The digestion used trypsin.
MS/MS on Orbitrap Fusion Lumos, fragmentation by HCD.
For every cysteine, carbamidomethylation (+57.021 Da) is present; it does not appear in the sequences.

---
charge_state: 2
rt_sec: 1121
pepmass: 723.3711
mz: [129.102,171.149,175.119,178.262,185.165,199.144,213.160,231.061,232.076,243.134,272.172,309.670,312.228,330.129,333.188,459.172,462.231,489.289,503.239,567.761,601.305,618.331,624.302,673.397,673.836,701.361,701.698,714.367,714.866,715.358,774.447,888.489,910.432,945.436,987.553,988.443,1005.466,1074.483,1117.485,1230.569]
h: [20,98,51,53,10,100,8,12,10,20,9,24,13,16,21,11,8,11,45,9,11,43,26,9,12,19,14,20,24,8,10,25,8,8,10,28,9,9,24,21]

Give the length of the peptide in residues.
Residue count: 13.

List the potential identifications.
1. VVLEGNTDERGTR: 0.99

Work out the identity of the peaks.
a2 171.149; y1 175.119; int VL-CO 185.165; b2 199.144; int VL 213.160; int LE 243.134; b3 312.228; y3 333.188; y4 489.289; y9(2+) 503.239; y10(2+) 567.761; y5-NH3 601.305; y5 618.331; y11(2+) 624.302; y12(2+) 673.836; precursor-H2O(2+) 714.367; precursor-H2O(2+) M+1 714.866; y9-NH3 988.443; y9 1005.466; y10-NH3 1117.485; y11-NH3 1230.569

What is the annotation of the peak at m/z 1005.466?
m/z 1005.466 = y9; the last 9 residues (GNTDERGTR), charge 1+.

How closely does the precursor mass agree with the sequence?
The computed m/z is 723.3708; the error is therefore +0.4 ppm.

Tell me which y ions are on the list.
y1, y3, y4, y5, y9, y10, y11 and y12.